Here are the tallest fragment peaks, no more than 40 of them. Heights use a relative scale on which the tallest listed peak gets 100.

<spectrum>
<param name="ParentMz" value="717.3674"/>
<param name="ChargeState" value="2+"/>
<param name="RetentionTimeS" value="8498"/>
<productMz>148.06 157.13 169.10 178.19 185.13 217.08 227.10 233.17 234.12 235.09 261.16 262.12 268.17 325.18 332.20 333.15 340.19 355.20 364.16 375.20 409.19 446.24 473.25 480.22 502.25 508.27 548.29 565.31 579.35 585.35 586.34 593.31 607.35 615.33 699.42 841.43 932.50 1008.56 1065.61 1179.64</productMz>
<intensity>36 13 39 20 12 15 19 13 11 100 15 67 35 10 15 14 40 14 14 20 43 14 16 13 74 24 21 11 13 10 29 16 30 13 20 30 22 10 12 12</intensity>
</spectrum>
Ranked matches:
#1 FNFLAPELPAVSE	99%
Molecular formula: C68H100N14O20; Calculated mass: 1432.7238 Da; Precursor mass error: -2.5 ppm; Share of listed intensity explained: 75%; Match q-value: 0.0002; Source protein: Trifunctional enzyme subunit beta, mitochondrial (HADHB, P55084); Protein positions: 204-216; Taxon: Homo sapiens; Observed mass: 1432.720 Da; Order not fixed by the main ion series: F1-N2, L4-A5, P6-E7, P9-V11
What each peak is:
* 148.06 = y1
* 157.13 = internal-LA-CO
* 169.10 = internal-AP
* 185.13 = internal-LA
* 217.08 = y2-H2O
* 227.10 = internal-PE
* 233.17 = internal-FL-CO
* 234.12 = a2
* 235.09 = y2
* 261.16 = internal-FL
* 262.12 = b2
* 268.17 = internal-PAV
* 332.20 = internal-FLA
* 340.19 = internal-PEL
* 355.20 = internal-PAVS
* 375.20 = internal-NFL
* 409.19 = b3
* 446.24 = internal-NFLA
* 502.25 = y5
* 508.27 = internal-PELPA
* 565.31 = a5
* 593.31 = b5
* 607.35 = internal-PELPAV
* 615.33 = y6
* 841.43 = y8

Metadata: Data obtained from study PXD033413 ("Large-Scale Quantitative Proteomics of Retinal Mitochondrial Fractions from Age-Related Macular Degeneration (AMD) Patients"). Sample species: Homo sapiens. Enzyme used for proteolysis: trypsin. MS used: Orbitrap Fusion Lumos.